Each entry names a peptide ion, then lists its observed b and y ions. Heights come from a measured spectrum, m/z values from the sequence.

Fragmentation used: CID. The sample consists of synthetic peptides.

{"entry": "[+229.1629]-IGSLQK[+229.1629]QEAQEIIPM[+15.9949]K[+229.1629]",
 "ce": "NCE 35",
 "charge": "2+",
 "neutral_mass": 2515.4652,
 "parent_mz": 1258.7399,
 "masses": [376.276, 620.364, 733.448, 835.978, 846.532, 892.520, 949.062, 975.575, 1085.708, 1087.616, 1174.670, 1213.767, 1342.809, 1413.847, 1431.771, 1541.905, 1670.948, 1784.032, 1897.116],
 "heights": [5, 36, 5, 5, 2, 9, 9, 2, 5, 7, 5, 5, 9, 7, 2, 5, 9, 25, 100],
 "annotation": ["y1", "y3", "y4", "b11++", "y5", "b12++", "b13++", "y6", "b6", "y15++", "y8", "b7", "b8", "b9", "y10", "b10", "b11", "b12", "b13"]}

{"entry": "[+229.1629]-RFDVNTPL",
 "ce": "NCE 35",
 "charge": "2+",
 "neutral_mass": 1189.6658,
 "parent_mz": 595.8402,
 "masses": [229.155, 330.202, 374.221, 386.271, 431.243, 444.245, 481.766, 530.293, 533.340, 543.314, 648.367, 658.341, 747.435, 805.409, 861.478, 962.526],
 "heights": [74, 13, 5, 8, 46, 2, 100, 62, 6, 7, 59, 3, 9, 2, 27, 70],
 "annotation": ["y2", "y3", "b4++", "b1", "b5++", "y4", "b6++", "b7++", "b2", "y5", "b3", "y6", "b4", "y7", "b5", "b6"]}

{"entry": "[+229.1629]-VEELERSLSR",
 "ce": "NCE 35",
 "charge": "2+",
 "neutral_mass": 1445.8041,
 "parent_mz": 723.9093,
 "masses": [262.151, 309.688, 329.239, 375.235, 430.751, 458.281, 462.267, 493.279, 495.272, 536.795, 559.794, 587.324, 593.337, 618.368, 636.854, 700.408, 747.411, 829.450, 860.495, 985.552, 989.537, 1072.584, 1118.580, 1185.668, 1272.700],
 "heights": [4, 2, 17, 8, 13, 57, 39, 11, 11, 8, 16, 57, 11, 67, 74, 63, 5, 100, 33, 22, 32, 14, 10, 6, 38],
 "annotation": ["y2", "y5++", "b1", "y3", "y7++", "b2", "y4", "b6++", "y8++", "b7++", "y9++", "b3", "b8++", "y5", "b9++", "b4", "y6", "b5", "y7", "b6", "y8", "b7", "y9", "b8", "b9"]}